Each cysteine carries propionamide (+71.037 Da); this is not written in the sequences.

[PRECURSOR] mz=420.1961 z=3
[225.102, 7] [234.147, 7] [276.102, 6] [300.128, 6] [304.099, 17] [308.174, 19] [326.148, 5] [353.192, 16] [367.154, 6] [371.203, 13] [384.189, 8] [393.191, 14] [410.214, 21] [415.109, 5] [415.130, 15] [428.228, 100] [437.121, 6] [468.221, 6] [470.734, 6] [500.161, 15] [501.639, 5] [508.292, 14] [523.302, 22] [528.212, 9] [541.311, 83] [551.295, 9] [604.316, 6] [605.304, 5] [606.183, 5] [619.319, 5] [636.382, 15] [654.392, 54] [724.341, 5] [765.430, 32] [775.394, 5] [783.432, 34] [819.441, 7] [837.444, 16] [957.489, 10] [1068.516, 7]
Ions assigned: 234.147 (y2), 276.102 (internal EC-CO), 304.099 (internal EC), 308.174 (internal LGH), 353.192 (y3-H2O), 371.203 (y3), 410.214 (y4-H2O), 428.228 (y4), 470.734 (y8-NH3++), 523.302 (y5-H2O), 541.311 (y5), 636.382 (y6-H2O), 654.392 (y6), 765.430 (y7-H2O), 783.432 (y7), 957.489 (y8), 1068.516 (y9-H2O)
Top candidate: GDECELLGHSK (0.99)
Share of listed intensity explained: 71%; Cleavages seen: 7 of 10; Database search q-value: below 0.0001; Order not fixed by the main ion series: G1-E3, S10-K11

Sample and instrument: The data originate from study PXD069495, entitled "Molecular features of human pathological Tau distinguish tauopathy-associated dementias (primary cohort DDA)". Species sampled: Homo sapiens. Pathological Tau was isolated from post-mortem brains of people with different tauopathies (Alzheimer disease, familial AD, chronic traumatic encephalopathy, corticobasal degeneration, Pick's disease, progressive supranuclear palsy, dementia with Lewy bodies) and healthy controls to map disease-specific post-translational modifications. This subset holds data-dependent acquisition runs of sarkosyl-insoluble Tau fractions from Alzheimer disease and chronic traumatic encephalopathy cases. Sample details: material: cerebral cortex; clinical group: Alzheimer disease; extract: sarkosyl-insoluble fraction. Peptides were produced with trypsin as the protease. Mass spectrometer used: timsTOF Pro.